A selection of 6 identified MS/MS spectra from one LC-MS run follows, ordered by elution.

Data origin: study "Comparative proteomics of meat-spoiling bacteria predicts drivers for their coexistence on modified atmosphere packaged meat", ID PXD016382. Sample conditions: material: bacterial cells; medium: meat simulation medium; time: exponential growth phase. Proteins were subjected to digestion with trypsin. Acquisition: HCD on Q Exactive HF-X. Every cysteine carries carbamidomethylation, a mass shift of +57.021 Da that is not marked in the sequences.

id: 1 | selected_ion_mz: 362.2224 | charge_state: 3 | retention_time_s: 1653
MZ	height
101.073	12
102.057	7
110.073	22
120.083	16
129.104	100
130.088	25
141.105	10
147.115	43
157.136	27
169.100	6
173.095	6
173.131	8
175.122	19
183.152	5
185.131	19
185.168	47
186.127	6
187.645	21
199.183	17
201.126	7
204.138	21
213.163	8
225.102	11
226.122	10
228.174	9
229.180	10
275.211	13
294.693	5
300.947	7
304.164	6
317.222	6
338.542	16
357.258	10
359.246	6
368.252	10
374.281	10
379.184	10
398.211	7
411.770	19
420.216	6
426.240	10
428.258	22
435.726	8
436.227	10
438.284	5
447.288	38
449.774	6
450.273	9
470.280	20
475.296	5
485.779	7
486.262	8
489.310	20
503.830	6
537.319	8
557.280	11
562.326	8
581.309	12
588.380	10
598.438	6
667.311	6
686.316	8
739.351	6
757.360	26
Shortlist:
1) APQTVVDVKK [99%]
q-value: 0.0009 | Protein: Hydrolase (CNY62_09670, A0A291KI02) | Protein's organism: Brochothrix thermosphacta | Order not shown by the fragments: Q3-T4
Matched peaks:
y1 147.115
y2 275.211
y3 374.281
y3^2 187.645
y4 489.310
y5 588.380
y5^2 294.693
y9^3 338.542
b2 169.100
b4 398.211
y1-18 129.104
y1-17 130.088
y3-17 357.258
y8-18^2 449.774
y8-17^2 450.273
a2 141.105
imm(Q) 101.073
Likely co-fragmented peptide: VIIAEHTDGK (3+, m/z 361.54): y2 204.138, b2 213.163, y4 420.216, y5 557.280, y6 686.316, y7 757.360

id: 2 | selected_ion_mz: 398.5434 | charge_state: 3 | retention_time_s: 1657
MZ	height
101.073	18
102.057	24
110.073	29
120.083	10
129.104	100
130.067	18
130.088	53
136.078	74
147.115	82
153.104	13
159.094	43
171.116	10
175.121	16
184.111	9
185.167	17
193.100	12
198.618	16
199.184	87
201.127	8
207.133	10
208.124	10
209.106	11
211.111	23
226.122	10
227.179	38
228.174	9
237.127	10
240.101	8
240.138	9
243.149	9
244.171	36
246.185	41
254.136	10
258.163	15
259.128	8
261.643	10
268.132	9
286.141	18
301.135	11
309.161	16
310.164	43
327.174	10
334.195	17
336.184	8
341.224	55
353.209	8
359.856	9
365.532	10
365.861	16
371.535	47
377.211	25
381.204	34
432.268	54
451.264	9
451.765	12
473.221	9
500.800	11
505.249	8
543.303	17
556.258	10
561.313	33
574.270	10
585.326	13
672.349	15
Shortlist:
1) M[Oxidation]KTQQEWVK [99%]
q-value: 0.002 | Protein: Cupin (BTBSAS_40007, A0A1D2K3K9) | Protein's organism: Brochothrix thermosphacta | Order not shown by the fragments: M1-Q4
Matched peaks:
y1 147.115
y2 246.185
y3 432.268
y4 561.313
b4 505.249
y1-18 129.104
y1-17 130.088
y2-18 228.174
y3-17^2 208.124
y4-18 543.303
y5-17 672.349
y5-18^2 336.184
prec-64^3 377.211
imm(Q) 101.073
imm(E) 102.057
imm(W) 159.094

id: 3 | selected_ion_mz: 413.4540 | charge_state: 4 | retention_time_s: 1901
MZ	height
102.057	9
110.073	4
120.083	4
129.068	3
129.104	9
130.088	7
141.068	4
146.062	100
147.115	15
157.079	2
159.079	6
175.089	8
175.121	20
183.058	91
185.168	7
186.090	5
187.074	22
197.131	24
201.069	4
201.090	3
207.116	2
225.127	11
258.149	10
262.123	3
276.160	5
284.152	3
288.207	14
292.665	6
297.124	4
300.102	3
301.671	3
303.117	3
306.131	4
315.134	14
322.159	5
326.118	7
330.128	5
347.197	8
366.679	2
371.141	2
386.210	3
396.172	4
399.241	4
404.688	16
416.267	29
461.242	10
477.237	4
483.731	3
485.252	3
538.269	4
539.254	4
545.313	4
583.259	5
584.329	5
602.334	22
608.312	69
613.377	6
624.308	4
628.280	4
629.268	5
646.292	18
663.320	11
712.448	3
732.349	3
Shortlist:
1) AREQAESFGHSFER [90%]
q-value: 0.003 | Protein: Endoribonuclease YbeY (rnrY, A0A1D2KAJ2) | Protein's organism: Brochothrix thermosphacta | Order not shown by the fragments: A1-Q4, A5-E6, S7-F8, G9-H10, S11-E13
Matched peaks:
y1 175.121
y4 538.269
y6 732.349
y6^2 366.679
y8^2 483.731
b4 485.252
imm(E) 102.057
imm(H) 110.073
imm(F) 120.083

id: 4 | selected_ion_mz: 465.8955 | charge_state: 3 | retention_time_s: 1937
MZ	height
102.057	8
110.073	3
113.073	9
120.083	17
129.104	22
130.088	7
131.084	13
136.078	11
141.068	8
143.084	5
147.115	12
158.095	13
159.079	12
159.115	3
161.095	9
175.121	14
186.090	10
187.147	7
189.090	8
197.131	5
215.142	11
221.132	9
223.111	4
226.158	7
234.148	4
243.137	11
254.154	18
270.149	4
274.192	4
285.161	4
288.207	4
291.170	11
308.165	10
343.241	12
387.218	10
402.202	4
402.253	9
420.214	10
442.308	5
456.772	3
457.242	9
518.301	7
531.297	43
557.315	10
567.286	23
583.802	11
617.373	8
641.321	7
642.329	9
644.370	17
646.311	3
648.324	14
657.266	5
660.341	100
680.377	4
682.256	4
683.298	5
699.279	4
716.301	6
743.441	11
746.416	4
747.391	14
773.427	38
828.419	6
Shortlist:
1) NDSRNELFEGSK [99%]
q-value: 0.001 | Protein: Thymidine kinase (tdk, A0A1D2LST0) | Protein's organism: Brochothrix thermosphacta | Order not shown by the fragments: S3-E6
Matched peaks:
y1 147.115
y2 234.148
y3 291.170
y4 420.214
y5 567.286
y6 680.377
y10^2 583.802
y11^2 641.321
b6 716.301
y1-18 129.104
y1-17 130.088
y4-18 402.202
b6-17 699.279
imm(E) 102.057
imm(F) 120.083
Likely co-fragmented peptide: TSVSDVPVK (2+, m/z 466.27): b2 189.090, y3 343.241, y4 442.308, y6 644.370, y7 743.441

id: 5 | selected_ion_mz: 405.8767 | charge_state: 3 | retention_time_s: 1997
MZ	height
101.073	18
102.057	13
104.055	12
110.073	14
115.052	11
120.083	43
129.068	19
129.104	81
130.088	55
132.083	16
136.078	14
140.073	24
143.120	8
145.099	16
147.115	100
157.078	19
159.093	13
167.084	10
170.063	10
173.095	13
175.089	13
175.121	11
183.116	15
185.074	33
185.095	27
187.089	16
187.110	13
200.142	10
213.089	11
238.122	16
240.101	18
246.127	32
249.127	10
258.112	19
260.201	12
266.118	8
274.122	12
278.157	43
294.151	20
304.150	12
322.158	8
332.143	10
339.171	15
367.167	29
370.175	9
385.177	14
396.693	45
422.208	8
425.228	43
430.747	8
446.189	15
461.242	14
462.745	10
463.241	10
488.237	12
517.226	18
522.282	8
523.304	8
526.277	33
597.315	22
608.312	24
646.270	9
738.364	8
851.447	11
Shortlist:
1) SWQVQVGHM[Oxidation]K [90%]
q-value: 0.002 | Protein: Endonuclease MutS2 (mutSB, A0A1D2L830) | Protein's organism: Brochothrix thermosphacta | Order not shown by the fragments: S1-W2, Q3-V6, G7-H8
Matched peaks:
y1 147.115
y2 294.151
y4 488.237
b2 274.122
y1-17 130.088
y8-17^2 463.241
a2 246.127
imm(M) 104.055
imm(H) 110.073
imm(W) 159.093

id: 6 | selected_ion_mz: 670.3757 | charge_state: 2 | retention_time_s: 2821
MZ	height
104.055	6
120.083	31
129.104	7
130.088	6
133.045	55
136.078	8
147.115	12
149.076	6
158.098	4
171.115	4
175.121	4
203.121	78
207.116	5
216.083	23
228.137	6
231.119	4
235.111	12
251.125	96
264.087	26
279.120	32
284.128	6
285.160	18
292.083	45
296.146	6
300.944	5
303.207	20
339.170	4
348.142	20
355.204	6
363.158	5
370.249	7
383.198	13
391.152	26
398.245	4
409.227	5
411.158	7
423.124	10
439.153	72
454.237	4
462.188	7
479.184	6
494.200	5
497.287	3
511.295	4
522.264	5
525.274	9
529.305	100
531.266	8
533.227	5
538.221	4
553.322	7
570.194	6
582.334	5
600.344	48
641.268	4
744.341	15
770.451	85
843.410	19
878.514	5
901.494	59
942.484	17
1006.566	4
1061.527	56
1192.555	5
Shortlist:
1) YAVQIDKDFLK [90%]
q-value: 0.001 | Order not shown by the fragments: Y1-A2, I5-L10
Matched peaks:
y1 147.115
y7 878.514
y8 1006.566
y9^2 553.322
b2 235.111
y1-18 129.104
y1-17 130.088
a2 207.116
imm(F) 120.083
imm(Y) 136.078
Likely co-fragmented peptide: IGNIVVGYDYAR (2+, m/z 670.36): b2 171.115, y1 175.121, b3 285.160, b4 398.245, y3 409.227, y6 744.341, y7 843.410, y8 942.484